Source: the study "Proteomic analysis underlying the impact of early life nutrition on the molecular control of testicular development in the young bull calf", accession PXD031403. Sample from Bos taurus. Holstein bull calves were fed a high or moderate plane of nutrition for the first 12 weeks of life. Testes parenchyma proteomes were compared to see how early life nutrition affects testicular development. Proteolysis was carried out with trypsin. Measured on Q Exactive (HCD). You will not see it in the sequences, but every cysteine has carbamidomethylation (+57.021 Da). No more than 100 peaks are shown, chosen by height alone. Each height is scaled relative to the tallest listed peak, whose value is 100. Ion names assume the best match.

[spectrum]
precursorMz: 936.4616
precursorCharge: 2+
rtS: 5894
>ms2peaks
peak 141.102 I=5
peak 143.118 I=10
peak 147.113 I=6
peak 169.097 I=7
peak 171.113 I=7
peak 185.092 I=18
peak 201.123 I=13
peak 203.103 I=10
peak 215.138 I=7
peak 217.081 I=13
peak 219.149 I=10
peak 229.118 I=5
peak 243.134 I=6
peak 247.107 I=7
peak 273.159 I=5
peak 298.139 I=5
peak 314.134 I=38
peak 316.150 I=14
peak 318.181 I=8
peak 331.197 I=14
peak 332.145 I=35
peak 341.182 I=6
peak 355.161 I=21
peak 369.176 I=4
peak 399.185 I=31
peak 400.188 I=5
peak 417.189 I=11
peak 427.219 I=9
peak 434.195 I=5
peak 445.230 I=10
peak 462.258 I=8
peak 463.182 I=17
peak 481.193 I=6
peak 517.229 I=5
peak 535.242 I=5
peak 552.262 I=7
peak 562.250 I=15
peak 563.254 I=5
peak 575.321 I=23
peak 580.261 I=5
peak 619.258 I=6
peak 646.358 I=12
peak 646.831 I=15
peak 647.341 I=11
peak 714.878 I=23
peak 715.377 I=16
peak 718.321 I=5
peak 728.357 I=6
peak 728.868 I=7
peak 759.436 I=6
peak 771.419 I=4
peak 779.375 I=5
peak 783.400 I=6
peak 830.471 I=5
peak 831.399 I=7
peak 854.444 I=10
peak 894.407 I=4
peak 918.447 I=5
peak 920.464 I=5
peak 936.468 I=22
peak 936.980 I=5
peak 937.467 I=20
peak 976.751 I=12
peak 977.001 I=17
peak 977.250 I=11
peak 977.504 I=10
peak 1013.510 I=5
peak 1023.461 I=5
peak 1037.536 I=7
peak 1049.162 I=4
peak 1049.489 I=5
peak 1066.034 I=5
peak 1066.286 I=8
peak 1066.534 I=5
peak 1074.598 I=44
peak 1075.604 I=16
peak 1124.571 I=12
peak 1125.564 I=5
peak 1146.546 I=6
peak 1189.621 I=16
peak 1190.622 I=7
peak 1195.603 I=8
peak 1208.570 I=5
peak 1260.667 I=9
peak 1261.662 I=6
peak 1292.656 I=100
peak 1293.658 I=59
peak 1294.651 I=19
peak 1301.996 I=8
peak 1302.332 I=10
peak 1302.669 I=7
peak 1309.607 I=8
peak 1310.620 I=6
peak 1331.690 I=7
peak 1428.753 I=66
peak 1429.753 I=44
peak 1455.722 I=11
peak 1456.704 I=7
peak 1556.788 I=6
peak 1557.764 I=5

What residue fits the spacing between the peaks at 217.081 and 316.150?
The gap comes to 99.069. The residue that fits is valine (V), residue mass 99.068.

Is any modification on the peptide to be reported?
None to report.

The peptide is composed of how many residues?
Residues: 17.

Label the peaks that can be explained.
y1+ 147.113, y4+ 462.258, y8+ 920.464, y10+ 1124.571, y11+ 1195.603, y12+ 1292.656, y12++ 646.831, y13+ 1455.722, y13++ 728.357, b2+ 217.081, b3+ 316.150, b5+ 580.261, y4-NH3+ 445.230, y7-H2O+ 771.419, b3-H2O+ 298.139, b4-H2O+ 399.185, b5-H2O+ 562.250, a5+ 552.262, PAGFMD internal 619.258, b4-H2O+ isotope 400.188, b5-H2O+ isotope 563.254, y10+ isotope 1125.564, y12+ isotope 1293.658, y12+ 2nd isotope 1294.651

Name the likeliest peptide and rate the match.
TDVTYPAGFMDVISIDK (prob. 99%)
Another precursor seems to contribute: TTELPAADPFALAPFPSK (2+), giving b2+ 203.103, y3+ 331.197, b3+ 332.145, y5+ 575.321, y6+ 646.358, y7+ 759.436, y10+ 1074.598, y11+ 1189.621, y12+ 1260.667, y14+ 1428.753